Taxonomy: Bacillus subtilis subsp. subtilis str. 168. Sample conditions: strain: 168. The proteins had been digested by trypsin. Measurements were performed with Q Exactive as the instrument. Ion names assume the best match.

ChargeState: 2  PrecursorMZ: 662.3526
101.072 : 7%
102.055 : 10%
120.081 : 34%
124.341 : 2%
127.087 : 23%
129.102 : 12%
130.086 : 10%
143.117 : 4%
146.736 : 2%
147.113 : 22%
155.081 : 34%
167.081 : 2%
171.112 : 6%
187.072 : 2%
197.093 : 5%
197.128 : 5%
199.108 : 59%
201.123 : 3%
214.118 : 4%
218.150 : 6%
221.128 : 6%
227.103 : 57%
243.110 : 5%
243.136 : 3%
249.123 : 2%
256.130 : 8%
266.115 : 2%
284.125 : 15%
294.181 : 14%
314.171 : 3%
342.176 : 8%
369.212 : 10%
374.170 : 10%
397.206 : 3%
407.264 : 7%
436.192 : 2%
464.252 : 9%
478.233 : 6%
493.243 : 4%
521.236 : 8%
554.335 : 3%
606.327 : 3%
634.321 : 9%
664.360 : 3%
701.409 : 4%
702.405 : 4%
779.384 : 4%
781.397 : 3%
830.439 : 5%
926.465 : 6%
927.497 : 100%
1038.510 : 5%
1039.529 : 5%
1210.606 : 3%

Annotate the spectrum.
y1 +K (147.113); y2 +F (294.181); y3 +L (407.264); y4 +F (554.335); y5 +F (701.409); y6 +E (830.439); y7 +P (927.497); y7(2+) (464.252); y10 +GPE (1210.606); b2 +LG (171.112); b4 +PE (397.206); y1-H2O (129.102); y1-NH3 (130.086); y8-NH3 (1039.529); a2 (143.117); a4 (369.212); int GPE-H2O (266.115); int GPE (284.125); int PEF (374.170); int PEFF (521.236); int PEFFL (634.321); int PEFFLF (781.397); imm. E (102.055); imm. F (120.081)

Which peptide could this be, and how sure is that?
LGPEPEFFLFK, probability 0.99

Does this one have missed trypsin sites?
No missed sites.

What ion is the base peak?
It is y7 at m/z 927.497: the last 7 residues (PEFFLFK), charge 1+.

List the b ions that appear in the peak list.
b2 and b4.

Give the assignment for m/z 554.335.
m/z: 554.335 | Ion: y4 | Description: the last 4 residues (FLFK), charge 1+